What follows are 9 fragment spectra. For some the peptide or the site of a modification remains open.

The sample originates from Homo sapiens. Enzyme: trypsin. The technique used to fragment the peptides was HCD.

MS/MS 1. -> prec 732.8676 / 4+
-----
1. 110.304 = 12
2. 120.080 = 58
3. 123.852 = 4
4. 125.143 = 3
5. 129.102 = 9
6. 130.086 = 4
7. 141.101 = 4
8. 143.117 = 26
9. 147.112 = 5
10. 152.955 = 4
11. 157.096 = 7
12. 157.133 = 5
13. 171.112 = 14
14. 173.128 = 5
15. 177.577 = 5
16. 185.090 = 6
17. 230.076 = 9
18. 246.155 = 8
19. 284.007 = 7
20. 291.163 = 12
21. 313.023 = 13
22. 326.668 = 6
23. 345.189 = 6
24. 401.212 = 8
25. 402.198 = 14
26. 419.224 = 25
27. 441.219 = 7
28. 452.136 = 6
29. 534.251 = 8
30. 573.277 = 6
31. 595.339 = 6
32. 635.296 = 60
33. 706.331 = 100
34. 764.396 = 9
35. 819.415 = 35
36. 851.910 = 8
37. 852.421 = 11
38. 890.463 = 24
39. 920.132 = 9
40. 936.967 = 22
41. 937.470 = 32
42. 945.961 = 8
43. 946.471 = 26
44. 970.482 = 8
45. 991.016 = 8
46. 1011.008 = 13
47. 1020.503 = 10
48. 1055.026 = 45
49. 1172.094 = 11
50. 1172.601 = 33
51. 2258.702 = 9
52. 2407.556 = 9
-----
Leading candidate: VANDNAPEHALRPGFLSTFALATDQGSK as its M+1 isotope [fair, 80%]
Precursor neutral mass: 2927.441 Da (M+1 peak)
Assignments: imm(F) = 120.080; y1-H2O = 129.102; y1-NH3 = 130.086; a2 = 143.117; y1 = 147.112; b2 = 171.112; ND internal = 230.076; y3 = 291.163; y4-H2O = 401.212; y4-NH3 = 402.198; y4 = 419.224; y5 = 534.251; y6 = 635.296; y7 = 706.331; y8 = 819.415; y9 = 890.463; b18-H2O++ = 936.967; b18-NH3++ = 937.470; b18++ = 945.961; b18++ isotope = 946.471; b19-NH3++ = 1011.008; y10-NH3 = 1020.503; b20++ = 1055.026; y22++ = 1172.094; y22++ isotope = 1172.601

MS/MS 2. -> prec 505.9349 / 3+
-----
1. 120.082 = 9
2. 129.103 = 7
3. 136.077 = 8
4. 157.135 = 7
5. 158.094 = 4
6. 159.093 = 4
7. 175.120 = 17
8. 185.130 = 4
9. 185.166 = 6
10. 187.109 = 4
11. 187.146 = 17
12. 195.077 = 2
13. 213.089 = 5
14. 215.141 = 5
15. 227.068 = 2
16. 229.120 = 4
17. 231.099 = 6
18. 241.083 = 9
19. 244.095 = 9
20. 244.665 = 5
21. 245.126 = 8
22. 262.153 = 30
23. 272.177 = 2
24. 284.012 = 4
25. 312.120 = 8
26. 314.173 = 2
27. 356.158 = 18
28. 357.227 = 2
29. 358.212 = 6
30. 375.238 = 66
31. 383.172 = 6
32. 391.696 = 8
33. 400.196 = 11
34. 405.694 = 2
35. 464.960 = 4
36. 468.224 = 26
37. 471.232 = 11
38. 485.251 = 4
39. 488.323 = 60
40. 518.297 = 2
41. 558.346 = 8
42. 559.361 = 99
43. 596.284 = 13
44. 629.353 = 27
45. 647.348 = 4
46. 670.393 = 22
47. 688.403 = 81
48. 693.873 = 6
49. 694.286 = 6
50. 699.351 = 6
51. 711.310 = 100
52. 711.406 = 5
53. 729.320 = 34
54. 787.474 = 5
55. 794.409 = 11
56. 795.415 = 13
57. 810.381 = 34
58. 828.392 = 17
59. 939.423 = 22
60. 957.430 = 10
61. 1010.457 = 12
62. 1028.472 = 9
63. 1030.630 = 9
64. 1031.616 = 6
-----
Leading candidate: EEARQDVEALLSR [firm, 99%]
Theoretical neutral mass: 1514.7689 Da | Precursor neutral mass: 1514.783 Da
Assignments: AL-CO internal = 157.135; y1-NH3 = 158.094; y1 = 175.120; AL internal = 185.130; VE internal = 229.120; a2 = 231.099; b2-H2O = 241.083; QD internal = 244.095; y4++ = 244.665; y2-NH3 = 245.126; y2 = 262.153; b3-H2O = 312.120; EAL internal = 314.173; b6-H2O++ = 356.158; y3-H2O = 357.227; y3-NH3 = 358.212; y3 = 375.238; RQD internal = 400.196; b7-H2O++ = 405.694; b4-H2O = 468.224; ARQD internal = 471.232; EARQ internal = 485.251; y4 = 488.323; y5 = 559.361; b5-H2O = 596.284; y11++ = 629.353; y6-H2O = 670.393; y6 = 688.403; y12++ = 693.873; b6-H2O = 711.310; b6 = 729.320; y7 = 787.474; b7-H2O = 810.381; b7 = 828.392; b8-H2O = 939.423; b8 = 957.430; b9-H2O = 1010.457; b9 = 1028.472

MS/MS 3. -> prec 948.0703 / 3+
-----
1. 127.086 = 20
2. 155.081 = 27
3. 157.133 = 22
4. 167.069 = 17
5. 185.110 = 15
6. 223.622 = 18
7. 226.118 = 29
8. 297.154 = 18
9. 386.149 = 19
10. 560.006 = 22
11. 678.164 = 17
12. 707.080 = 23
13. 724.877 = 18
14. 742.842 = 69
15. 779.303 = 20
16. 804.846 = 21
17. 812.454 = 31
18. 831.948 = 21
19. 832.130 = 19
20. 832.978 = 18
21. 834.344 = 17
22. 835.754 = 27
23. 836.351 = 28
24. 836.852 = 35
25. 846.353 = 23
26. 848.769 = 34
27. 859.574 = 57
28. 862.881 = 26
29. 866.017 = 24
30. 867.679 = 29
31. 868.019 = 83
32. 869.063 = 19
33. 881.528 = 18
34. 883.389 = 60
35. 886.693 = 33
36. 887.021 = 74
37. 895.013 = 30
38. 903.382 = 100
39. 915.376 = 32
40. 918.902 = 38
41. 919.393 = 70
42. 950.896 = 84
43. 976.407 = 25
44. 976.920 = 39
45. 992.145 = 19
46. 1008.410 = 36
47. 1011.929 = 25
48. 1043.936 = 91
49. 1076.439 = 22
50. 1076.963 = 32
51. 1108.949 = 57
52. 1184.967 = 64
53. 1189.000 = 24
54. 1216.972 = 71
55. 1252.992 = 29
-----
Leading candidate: ALGPAGC[Carbamidomethyl]EADASAPATC[Carbamidomethyl]AEM[Oxidation]RC[Carbamidomethyl]EFGAR [tentative, 60%]
Precursor neutral mass: 2841.189 Da
Assignments: a2 = 157.133; GPA internal = 226.118; y13-NH3++ = 779.303; y14++ = 836.351; y14++ isotope = 836.852; y24+++ = 867.679; y24+++ isotope = 868.019; y25+++ = 886.693; y25+++ isotope = 887.021; y16++ = 915.376; y17-CH4SO++ = 918.902; y17++ = 950.896; y18-CH4SO++ = 976.407; y18++ = 1008.410; y19-CH4SO++ = 1011.929; y19++ = 1043.936; y22-CH4SO++ = 1184.967; y22++ = 1216.972

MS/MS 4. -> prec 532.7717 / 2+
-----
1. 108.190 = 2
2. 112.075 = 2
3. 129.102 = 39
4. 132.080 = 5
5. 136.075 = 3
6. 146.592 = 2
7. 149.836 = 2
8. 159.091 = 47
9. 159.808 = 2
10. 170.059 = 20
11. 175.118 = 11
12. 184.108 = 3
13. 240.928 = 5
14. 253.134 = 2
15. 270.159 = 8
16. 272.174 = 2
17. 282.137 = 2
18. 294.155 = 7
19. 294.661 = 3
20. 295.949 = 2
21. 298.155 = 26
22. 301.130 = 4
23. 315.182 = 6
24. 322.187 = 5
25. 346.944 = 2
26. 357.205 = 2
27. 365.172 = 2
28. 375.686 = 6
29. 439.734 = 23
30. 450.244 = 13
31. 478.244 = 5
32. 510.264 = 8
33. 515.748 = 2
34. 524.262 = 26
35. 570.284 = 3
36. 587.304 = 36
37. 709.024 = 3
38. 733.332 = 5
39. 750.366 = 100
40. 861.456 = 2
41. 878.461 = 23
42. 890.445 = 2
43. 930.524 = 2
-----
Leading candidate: WKYHQFR [good, 90%]
Theoretical neutral mass: 1063.5352 Da | Precursor neutral mass: 1063.529 Da
Assignments: imm(Y) = 136.075; imm(W) = 159.091; y1 = 175.118; y4++ = 294.155; b2-NH3 = 298.155; YH internal = 301.130; b2 = 315.182; y2 = 322.187; y5++ = 375.686; y6++ = 439.734; y3 = 450.244; b3 = 478.244; parent-NH3++ = 524.262; y4 = 587.304; y5 = 750.366; y6 = 878.461

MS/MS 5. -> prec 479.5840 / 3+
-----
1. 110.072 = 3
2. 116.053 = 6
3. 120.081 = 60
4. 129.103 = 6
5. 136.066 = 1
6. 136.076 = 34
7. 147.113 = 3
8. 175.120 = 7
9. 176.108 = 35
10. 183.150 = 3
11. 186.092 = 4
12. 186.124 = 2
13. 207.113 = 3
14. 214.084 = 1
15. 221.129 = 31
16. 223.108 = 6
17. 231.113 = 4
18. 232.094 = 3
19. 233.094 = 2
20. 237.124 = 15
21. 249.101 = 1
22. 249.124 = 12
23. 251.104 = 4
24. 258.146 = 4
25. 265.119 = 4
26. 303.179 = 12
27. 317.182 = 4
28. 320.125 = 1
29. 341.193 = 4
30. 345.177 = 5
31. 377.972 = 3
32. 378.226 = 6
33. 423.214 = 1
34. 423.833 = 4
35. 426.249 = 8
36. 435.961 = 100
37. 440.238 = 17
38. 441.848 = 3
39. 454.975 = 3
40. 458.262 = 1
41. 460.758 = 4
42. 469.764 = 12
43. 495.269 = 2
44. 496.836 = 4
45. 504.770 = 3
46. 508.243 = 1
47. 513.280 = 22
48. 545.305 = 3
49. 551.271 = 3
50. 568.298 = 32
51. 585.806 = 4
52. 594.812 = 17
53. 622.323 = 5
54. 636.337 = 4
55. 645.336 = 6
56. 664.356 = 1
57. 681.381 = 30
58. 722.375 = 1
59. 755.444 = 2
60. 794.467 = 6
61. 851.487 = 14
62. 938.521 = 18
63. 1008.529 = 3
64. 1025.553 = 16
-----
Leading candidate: FTYSSGLIQHQR [firm, 99%]
Theoretical neutral mass: 1435.7208 Da | Precursor neutral mass: 1435.730 Da
Assignments: imm(H) = 110.072; imm(F) = 120.081; imm(Y) = 136.076; y1 = 175.120; SSG-H2O internal = 214.084; a2 = 221.129; YS-CO internal = 223.108; b2-H2O = 231.113; SSG internal = 232.094; YS-H2O internal = 233.094; TY-CO internal = 237.124; b2 = 249.124; YS internal = 251.104; SGL internal = 258.146; TY internal = 265.119; y2 = 303.179; y5++ = 341.193; SSGL internal = 345.177; y3-NH3 = 423.214; y7++ = 426.249; y3 = 440.238; y8-H2O++ = 460.758; y8++ = 469.764; y9-NH3++ = 504.770; y9++ = 513.280; y4-NH3 = 551.271; y4 = 568.298; y10-H2O++ = 585.806; y10++ = 594.812; y11-H2O++ = 636.337; y11++ = 645.336; y5-NH3 = 664.356; y5 = 681.381; y6 = 794.467; y7 = 851.487; y8 = 938.521; y9-NH3 = 1008.529; y9 = 1025.553

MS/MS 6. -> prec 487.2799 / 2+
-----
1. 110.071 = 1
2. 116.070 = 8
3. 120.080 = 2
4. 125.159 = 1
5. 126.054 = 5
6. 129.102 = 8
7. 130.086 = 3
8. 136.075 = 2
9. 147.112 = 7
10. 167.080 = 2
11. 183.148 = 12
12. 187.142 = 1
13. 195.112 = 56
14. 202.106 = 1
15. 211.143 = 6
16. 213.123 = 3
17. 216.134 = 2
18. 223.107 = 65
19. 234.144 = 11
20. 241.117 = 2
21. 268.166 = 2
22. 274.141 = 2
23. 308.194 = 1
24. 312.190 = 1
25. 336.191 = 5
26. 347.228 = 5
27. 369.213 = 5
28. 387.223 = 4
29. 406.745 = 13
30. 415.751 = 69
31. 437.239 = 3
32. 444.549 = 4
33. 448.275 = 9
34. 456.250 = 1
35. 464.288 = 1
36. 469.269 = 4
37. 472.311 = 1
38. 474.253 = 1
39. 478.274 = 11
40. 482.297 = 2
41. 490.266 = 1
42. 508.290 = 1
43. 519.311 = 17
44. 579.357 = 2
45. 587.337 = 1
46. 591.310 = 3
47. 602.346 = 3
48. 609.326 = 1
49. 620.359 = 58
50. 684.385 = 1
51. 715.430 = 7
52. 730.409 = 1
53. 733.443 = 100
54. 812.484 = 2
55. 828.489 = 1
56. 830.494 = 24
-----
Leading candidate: [Acetyl]-TPLTATLSK [firm, 99%]
Theoretical neutral mass: 972.5492 Da | Precursor neutral mass: 972.545 Da
Assignments: a1 = 116.070; y1-H2O = 129.102; y1-NH3 = 130.086; y1 = 147.112; PL-CO internal = 183.148; PL internal = 211.143; a2 = 213.123; y2-H2O = 216.134; b2-H2O = 223.107; y2 = 234.144; b2 = 241.117; TAT internal = 274.141; PLT internal = 312.190; b3-H2O = 336.191; y3 = 347.228; LTAT internal = 387.223; y8-H2O++ = 406.745; y8++ = 415.751; b4-H2O = 437.239; y4 = 448.275; parent-H2O++ = 478.274; y5 = 519.311; y6-H2O = 602.346; b6-H2O = 609.326; y6 = 620.359; y7-H2O = 715.430; y7 = 733.443; y8-H2O = 812.484; y8 = 830.494

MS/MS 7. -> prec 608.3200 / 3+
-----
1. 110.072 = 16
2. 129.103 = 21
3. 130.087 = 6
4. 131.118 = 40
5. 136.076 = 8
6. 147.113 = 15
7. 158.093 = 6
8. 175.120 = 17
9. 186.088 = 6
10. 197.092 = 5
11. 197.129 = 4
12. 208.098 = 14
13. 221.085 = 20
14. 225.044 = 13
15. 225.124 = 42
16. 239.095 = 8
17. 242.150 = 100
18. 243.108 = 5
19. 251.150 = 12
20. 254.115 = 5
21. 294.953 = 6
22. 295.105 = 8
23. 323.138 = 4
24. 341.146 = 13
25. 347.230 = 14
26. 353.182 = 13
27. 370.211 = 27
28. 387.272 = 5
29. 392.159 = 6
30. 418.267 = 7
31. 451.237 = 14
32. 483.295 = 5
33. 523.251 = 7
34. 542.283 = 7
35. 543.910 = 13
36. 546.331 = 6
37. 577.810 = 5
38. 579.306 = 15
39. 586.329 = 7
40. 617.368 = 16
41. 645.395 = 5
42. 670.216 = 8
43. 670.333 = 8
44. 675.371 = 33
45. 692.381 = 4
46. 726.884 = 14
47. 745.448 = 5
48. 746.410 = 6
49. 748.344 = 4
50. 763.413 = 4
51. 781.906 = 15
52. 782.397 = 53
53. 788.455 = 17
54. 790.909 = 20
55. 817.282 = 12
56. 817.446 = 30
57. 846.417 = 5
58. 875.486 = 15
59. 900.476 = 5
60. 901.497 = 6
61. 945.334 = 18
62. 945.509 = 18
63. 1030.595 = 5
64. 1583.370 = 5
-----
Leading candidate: LQQLGEAHQAETEVLR as its M+1 isotope [good, 90%]
Theoretical neutral mass: 1820.9381 Da | Precursor neutral mass: 1821.938 Da (M+1 peak)
Assignments: imm(H) = 110.072; y1-NH3 = 158.093; y1 = 175.120; b2-NH3 = 225.124; b2 = 242.150; b3-NH3 = 353.182; b3 = 370.211; y3 = 387.272; b4 = 483.295; y5 = 617.368; y12++ = 670.333; y13++ = 726.884; y6 = 746.410; y14-H2O++ = 781.906; y14-NH3++ = 782.397; y14++ = 790.909; y7 = 817.446; y15-NH3++ = 846.417; y8 = 945.509

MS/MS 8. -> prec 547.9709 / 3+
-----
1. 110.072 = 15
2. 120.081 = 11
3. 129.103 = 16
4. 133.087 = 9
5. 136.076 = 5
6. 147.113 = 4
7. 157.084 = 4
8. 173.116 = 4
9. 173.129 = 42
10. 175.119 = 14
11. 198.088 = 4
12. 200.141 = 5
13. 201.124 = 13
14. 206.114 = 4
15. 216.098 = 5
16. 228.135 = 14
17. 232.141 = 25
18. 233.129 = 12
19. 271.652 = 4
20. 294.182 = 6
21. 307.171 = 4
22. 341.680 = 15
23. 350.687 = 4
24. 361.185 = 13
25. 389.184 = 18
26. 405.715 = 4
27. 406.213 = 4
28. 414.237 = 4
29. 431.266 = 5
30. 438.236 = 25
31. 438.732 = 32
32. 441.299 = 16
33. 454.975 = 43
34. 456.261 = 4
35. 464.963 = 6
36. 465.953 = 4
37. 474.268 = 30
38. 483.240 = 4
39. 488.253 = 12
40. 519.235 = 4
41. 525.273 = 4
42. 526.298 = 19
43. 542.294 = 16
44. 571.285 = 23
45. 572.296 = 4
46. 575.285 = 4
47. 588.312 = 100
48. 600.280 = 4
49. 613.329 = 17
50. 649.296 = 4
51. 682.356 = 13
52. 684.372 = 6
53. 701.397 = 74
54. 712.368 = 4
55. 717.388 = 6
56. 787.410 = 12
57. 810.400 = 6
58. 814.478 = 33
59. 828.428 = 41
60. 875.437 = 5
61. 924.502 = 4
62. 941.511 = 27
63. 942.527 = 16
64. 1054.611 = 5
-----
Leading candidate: KVDAQASQLLNLEGR [firm, 99%]
Theoretical neutral mass: 1640.8846 Da | Precursor neutral mass: 1640.891 Da
Assignments: y1 = 175.119; SQ-H2O internal = 198.088; LN-CO internal = 200.141; SQ internal = 216.098; LN internal = 228.135; y2 = 232.141; b5++ = 271.652; b6++ = 307.171; b7-H2O++ = 341.680; b7++ = 350.687; y3 = 361.185; b8-H2O++ = 405.715; b8-H2O++ isotope = 406.213; b4 = 414.237; y4-H2O = 456.261; y4 = 474.268; b5-NH3 = 525.273; b5 = 542.294; y5-NH3 = 571.285; y5 = 588.312; b6 = 613.329; b7-H2O = 682.356; y6-NH3 = 684.372; y6 = 701.397; y7 = 814.478; b8 = 828.428; b9 = 941.511; y8 = 942.527

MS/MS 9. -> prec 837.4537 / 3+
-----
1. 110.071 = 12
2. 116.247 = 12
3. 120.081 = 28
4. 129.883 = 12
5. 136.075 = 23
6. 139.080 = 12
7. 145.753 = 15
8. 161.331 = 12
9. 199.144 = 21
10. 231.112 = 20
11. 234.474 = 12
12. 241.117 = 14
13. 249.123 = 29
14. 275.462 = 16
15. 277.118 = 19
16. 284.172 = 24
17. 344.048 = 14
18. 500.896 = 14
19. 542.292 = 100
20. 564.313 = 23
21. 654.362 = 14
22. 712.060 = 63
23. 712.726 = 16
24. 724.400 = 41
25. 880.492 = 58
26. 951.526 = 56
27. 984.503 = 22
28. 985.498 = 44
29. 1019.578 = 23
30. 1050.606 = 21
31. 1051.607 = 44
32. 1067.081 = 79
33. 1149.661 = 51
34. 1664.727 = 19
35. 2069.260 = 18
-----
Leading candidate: EFTPPVQ[Deamidated]AAYQKVVAGVANALAHK [tentative, 45%]; or EFTPPVQAAYQ[Deamidated]KVVAGVANALAHK [tentative, 45%]
These differ only in where the modification sits.
Precursor neutral mass: 2509.339 Da
Assignments under the best match: imm(H) = 110.071; imm(F) = 120.081; imm(Y) = 136.075; a2 = 249.123; b2 = 277.118; y2 = 284.172; y7 = 724.400; y9 = 880.492; y10 = 951.526; y11 = 1050.606; y21++ = 1067.081; y12 = 1149.661